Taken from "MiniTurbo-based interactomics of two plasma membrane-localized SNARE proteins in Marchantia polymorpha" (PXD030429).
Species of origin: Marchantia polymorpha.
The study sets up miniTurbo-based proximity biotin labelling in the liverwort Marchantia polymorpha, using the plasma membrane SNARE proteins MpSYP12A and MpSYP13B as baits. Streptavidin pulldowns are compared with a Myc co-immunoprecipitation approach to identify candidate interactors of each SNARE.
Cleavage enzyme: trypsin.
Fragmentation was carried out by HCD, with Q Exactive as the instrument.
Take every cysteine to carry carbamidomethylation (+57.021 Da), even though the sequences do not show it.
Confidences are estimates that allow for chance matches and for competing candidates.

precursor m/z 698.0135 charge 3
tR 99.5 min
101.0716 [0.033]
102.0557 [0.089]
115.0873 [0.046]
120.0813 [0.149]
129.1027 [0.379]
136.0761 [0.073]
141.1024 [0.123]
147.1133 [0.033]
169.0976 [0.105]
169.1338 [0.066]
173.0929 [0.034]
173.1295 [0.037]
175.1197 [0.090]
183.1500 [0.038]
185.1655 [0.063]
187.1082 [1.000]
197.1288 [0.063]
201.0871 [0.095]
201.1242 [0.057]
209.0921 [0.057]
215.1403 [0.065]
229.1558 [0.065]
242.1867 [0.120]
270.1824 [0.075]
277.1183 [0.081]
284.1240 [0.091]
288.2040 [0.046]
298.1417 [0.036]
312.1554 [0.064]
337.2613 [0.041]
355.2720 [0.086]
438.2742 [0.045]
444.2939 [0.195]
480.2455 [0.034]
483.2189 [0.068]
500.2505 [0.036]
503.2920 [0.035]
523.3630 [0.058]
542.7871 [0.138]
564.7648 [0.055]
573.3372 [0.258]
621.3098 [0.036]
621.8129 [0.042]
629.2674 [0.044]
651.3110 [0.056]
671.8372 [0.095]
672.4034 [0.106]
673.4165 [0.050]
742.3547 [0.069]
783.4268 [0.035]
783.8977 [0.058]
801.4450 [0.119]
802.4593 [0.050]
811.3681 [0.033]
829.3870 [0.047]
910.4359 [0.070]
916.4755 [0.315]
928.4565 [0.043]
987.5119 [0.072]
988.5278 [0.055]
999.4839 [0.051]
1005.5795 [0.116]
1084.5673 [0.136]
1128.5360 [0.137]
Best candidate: AYHEQLSVAEITSTVFEPA (0.99)
Chemical formula: C94H142N22O32
Matched intensity: 36%
Bonds covered: 9 of 18
Protein: Tubulin alpha chain (AXG93_2953s1050, A0A176WM50)
Protein positions: 272-290
Observed mass: 2091.019 Da
Peptide ends: one end was not made by the enzyme
Order not fixed by the main ion series: A1-Q5, S13-E17, P18-A19
Fragment matches:
101.0716,imm. Q
102.0557,imm. E
120.0813,imm. F
136.0761,imm. Y
169.0976,y2-18
187.1082,y2
298.1417,y3-18
500.2505,b9^2
564.7648,b10^2
621.3098,b11^2
621.8129,b11^2 iso1
629.2674,b5
671.8372,b12^2
742.3547,b6
811.3681,b7-18
829.3870,b7
910.4359,b8-18
928.4565,b8
999.4839,b9
1128.5360,b10